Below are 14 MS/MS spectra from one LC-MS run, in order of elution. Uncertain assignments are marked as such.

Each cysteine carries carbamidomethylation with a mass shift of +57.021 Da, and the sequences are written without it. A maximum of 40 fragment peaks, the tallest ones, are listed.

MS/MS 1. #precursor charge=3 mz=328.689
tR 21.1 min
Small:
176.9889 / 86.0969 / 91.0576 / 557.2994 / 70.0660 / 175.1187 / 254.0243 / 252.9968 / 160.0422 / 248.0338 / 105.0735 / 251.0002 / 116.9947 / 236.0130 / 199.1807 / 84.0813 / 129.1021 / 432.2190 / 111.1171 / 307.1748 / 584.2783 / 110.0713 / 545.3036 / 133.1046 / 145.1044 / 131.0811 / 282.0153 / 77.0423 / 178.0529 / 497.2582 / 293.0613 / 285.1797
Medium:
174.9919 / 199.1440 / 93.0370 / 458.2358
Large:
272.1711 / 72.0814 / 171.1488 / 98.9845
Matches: no reliable match

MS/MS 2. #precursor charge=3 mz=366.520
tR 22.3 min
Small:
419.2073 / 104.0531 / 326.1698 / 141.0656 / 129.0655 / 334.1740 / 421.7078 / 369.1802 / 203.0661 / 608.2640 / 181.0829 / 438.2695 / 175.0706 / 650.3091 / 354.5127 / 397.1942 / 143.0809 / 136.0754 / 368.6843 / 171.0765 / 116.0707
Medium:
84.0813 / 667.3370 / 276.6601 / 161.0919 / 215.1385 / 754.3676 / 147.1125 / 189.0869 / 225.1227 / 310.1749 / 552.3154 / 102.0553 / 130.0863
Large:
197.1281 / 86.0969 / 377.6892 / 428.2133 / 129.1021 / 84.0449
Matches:
  ELTSDNKYK	99%
Assigned peaks: 84.0449 = E-H2O immonium, 84.0813 = K-NH3 immonium, 86.0969 = L/I immonium, 102.0553 = a(1), 129.1021 = y(1)-H2O, 130.0863 = y(1)-NH3, 136.0754 = Y immonium, 147.1125 = y(1), 161.0919 = internal-TS-CO, 171.0765 = internal-TS-H2O, 175.0706 = internal-SD-CO, 189.0869 = internal-TS, 203.0661 = internal-SD, 215.1385 = a(2), 225.1227 = b(2)-H2O, 276.6601 = y(4)²⁺, 310.1749 = y(2), 326.1698 = b(3)-H2O, 334.1740 = y(5)²⁺, 368.6843 = y(6)-H2O²⁺, 369.1802 = y(6)-NH3²⁺, 377.6892 = y(6)²⁺, 419.2073 = y(7)-H2O²⁺, 428.2133 = y(7)²⁺, 438.2695 = y(3), 552.3154 = y(4), 650.3091 = y(5)-NH3, 667.3370 = y(5), 754.3676 = y(6)

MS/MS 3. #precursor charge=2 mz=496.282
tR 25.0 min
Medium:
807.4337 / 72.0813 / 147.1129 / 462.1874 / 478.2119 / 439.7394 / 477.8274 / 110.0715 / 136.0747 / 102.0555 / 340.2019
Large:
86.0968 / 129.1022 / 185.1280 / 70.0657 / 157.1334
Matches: unknown

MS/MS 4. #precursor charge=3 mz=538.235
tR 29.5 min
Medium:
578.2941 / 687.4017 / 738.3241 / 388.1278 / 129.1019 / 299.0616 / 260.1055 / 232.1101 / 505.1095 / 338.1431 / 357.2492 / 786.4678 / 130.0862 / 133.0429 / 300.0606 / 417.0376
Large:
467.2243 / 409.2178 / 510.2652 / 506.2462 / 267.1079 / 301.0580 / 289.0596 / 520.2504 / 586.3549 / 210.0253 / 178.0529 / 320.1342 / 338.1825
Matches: unassigned

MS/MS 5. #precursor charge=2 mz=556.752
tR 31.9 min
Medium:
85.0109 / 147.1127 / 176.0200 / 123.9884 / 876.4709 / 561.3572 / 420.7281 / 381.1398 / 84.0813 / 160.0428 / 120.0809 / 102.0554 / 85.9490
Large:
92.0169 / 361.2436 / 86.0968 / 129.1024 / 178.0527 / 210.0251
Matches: unidentified

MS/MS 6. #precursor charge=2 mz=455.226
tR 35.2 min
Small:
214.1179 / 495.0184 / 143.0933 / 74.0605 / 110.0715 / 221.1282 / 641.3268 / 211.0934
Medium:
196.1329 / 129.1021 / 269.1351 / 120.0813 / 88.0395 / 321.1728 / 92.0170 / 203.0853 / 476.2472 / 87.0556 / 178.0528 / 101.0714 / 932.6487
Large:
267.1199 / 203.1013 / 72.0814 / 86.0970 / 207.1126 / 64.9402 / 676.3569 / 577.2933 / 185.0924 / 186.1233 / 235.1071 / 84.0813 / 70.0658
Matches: no confident match

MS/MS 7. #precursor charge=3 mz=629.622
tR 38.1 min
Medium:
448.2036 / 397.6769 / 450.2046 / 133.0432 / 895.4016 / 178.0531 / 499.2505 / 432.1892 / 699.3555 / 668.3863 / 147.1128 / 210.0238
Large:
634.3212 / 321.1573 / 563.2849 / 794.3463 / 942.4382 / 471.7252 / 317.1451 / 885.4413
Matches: no peptide assigned

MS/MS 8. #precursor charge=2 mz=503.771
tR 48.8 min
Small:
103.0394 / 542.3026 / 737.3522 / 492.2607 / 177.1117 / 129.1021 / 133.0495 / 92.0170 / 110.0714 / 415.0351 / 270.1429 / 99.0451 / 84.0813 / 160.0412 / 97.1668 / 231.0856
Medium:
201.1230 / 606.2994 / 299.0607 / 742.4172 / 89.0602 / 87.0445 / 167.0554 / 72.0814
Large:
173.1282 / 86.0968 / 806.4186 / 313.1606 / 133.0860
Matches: not identified

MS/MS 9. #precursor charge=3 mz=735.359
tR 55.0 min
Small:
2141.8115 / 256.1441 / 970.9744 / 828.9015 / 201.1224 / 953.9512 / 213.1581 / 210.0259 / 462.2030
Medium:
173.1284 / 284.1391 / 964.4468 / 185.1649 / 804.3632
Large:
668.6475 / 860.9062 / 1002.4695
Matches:
  TVPWLENRVGEPSM(ox)SAMQR	45%
  TVPWLENRVGEPSMSAM(ox)QR	40%
The doubt is over which residue is modified.
Assigned peaks, assuming the first: 173.1284 = a(2), 201.1224 = b(2), 256.1441 = internal-PW-CO, 284.1391 = internal-PW, 462.2030 = y(8)²⁺, 668.6475 = y(17)³⁺, 804.3632 = y(14)²⁺, 828.9015 = y(15)-CH4SO²⁺, 860.9062 = y(15)²⁺, 953.9512 = y(16)²⁺, 1002.4695 = y(17)²⁺

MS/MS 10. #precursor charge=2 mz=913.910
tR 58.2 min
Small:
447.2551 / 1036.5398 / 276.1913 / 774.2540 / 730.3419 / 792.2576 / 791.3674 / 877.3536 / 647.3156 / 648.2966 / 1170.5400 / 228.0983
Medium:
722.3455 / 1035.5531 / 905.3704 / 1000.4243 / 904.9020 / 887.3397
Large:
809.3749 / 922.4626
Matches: unidentified

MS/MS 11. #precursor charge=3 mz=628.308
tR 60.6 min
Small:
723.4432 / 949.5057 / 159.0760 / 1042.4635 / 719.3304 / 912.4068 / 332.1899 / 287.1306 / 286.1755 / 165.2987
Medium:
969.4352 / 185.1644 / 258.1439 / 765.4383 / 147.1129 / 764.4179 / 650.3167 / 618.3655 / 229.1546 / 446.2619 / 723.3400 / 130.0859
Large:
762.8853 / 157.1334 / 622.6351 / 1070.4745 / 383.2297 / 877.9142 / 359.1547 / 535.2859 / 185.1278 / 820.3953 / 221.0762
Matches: unknown

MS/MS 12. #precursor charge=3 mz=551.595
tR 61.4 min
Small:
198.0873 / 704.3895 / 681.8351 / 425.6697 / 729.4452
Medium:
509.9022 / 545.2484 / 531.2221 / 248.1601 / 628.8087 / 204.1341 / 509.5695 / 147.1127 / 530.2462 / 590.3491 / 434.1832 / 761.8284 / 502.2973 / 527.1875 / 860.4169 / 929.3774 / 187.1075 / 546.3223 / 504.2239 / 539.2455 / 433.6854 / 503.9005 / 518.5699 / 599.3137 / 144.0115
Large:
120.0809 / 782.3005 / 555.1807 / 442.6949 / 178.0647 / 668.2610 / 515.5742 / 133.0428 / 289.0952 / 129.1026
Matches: no reliable match

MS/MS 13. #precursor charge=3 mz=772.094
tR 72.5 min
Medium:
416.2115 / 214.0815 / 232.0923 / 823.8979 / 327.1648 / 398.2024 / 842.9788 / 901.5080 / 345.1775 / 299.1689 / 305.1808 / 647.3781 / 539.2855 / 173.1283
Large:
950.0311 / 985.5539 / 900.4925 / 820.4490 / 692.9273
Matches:
  SGSLAVDNADPILKIPFASIASK	90%
Assigned peaks: 214.0815 = b(3)-H2O, 232.0923 = b(3), 305.1808 = y(3), 327.1648 = b(4)-H2O, 345.1775 = b(4), 398.2024 = b(5)-H2O, 416.2115 = b(5), 692.9273 = y(13)²⁺, 820.4490 = y(8), 842.9788 = y(16)²⁺, 900.4925 = y(17)²⁺, 950.0311 = y(18)²⁺, 985.5539 = y(19)²⁺

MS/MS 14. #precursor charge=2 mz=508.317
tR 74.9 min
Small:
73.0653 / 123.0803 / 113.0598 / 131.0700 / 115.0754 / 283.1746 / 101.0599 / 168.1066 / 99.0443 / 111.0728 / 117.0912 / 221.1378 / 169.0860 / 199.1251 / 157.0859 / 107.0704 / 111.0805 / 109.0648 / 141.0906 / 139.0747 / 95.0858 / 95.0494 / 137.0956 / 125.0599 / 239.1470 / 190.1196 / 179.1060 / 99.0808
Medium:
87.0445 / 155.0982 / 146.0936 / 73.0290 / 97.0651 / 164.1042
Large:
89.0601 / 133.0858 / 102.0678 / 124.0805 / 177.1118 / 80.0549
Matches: unidentified

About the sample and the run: The sample was taken from Mus musculus. The study asks how plakoglobin, the dystrophin glycoprotein complex and the insulin receptor form a signaling assembly that controls mouse skeletal muscle size. Plakoglobin-containing protein complexes from mouse muscle were purified by chromatography (gel filtration, anion exchange or 6His-plakoglobin pull-down), separated by SDS-PAGE and identified by mass spectrometry. Conditions of this sample: extract: anion exchange (Resource Q) protein complex fraction, SDS-PAGE lane in-gel digest. Proteins were cut into peptides with trypsin. Spectra were acquired by HCD fragmentation; the instrument was Q Exactive.